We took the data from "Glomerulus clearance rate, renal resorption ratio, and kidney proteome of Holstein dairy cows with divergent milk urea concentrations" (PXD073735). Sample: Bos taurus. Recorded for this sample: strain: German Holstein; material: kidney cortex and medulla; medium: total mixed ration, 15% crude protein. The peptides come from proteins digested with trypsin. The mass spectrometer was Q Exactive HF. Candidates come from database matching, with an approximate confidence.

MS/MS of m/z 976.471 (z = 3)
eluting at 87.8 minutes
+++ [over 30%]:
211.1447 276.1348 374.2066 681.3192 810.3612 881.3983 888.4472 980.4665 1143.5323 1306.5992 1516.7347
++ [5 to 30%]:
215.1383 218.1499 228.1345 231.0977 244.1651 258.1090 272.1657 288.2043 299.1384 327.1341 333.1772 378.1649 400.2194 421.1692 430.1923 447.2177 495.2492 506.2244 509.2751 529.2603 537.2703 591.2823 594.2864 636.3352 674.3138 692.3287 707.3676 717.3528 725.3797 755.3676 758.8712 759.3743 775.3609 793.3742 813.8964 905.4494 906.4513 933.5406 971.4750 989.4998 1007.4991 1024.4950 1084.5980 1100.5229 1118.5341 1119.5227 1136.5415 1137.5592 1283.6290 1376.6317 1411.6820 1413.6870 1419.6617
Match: TAVQEYTITEFQPLYYVAESFNDAK
Probability correct: 99%
Modified residues: none
Monoisotopic mass: 2926.3913 Da
Matched intensity: 88%
Backbone bonds with an ion: 22 of 24
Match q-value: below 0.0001
Protein: Phenylalanine-4-hydroxylase (PAH, Q2KIH7)
Protein's organism: Bos taurus
Observed mass: 2926.391 Da
Residues the ladder does not order: A2-V3, A24-K25
Fragment ions:
211.1447 internal PL
215.1383 internal TI
218.1499 y2
228.1345 internal VQ
231.0977 internal TE
244.1651 a3
258.1090 internal QE
272.1657 b3
276.1348 internal FQ
299.1384 internal YY-28
327.1341 internal YY
333.1772 y3
374.2066 internal PLY
378.1649 internal TEF
400.2194 b4
421.1692 internal QEY
430.1923 y4-17
447.2177 y4
506.2244 internal TEFQ
529.2603 b5
537.2703 internal PLYY
594.2864 y5
636.3352 internal PLYYV
674.3138 b6-18
681.3192 y6
692.3287 b6
758.8712 y13^2
759.3743 y13^2 M+1
775.3609 b7-18
793.3742 b7
810.3612 y7
813.8964 y14-18^2
881.3983 y8
888.4472 b8-18
906.4513 b8
980.4665 y9
989.4998 b9-18
1007.4991 b9
1118.5341 y19^2
1119.5227 b10-17
1136.5415 b10
1143.5323 y10
1283.6290 b11
1306.5992 y11
1411.6820 b12
1413.6870 y24^2
1419.6617 y12
1516.7347 y13